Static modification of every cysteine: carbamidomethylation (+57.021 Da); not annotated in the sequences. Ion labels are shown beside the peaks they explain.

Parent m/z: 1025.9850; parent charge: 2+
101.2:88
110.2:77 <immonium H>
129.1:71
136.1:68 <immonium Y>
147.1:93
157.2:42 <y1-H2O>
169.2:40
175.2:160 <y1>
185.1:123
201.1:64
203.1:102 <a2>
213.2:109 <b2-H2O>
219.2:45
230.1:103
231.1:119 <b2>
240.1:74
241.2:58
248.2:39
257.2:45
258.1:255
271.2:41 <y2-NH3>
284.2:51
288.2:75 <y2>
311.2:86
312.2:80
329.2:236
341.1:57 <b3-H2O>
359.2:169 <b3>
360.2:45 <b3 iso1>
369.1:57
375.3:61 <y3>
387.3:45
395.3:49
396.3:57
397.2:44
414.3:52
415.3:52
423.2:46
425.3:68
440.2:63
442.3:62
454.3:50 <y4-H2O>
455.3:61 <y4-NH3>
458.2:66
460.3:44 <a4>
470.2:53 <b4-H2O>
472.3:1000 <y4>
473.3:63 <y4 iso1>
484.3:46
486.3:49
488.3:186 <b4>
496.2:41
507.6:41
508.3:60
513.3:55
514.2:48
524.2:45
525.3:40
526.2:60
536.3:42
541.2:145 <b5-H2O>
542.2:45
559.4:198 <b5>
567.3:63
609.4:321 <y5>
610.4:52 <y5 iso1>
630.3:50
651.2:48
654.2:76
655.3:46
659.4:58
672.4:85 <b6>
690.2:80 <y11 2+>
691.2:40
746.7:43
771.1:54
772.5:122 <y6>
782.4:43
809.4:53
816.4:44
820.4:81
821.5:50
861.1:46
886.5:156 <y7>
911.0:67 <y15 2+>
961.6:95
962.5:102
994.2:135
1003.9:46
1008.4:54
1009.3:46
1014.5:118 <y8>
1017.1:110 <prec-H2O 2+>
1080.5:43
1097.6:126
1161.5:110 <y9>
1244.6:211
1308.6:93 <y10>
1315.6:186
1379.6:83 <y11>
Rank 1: TEQEALAFM(+15.99)QNYHPSLR - 0.99
Mods: oxidation on M9
Chemical formula: C89H135N25O29S
Monoisotopic mass: 2049.9578 Da
Mass error: -1.2 ppm
Bond coverage: 15 of 16
Precursor neutral mass: 2049.955 Da

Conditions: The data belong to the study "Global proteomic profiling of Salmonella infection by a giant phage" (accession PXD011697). Sample conditions: organism: Salmonella enterica serovar Typhimurium; material: cells; medium: M9CA medium with glucose. Digestion enzyme: trypsin. Instrument used: Orbitrap Fusion Lumos. The fragment scans are low resolution (about ±0.5 m/z).